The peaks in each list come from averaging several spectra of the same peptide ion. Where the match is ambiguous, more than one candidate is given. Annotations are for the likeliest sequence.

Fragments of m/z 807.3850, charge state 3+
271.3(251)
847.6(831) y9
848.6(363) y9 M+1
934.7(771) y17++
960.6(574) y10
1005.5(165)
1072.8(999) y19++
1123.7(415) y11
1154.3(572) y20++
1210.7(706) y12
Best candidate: IYEFYNDQHSYLSSVGVDGVK, probable
Mods: none
Formula: C110H158N26O36
Calculated mass: 2419.1332 Da
Bond coverage: 7 of 20
Residues whose order the peaks leave open: E3-F4, Y5-H9, S13-K21

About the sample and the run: The specimen is from Zea mays. For these spectra the fragmentation method was HCD. Fragments were measured at unit resolution, so match them within 0.5 m/z.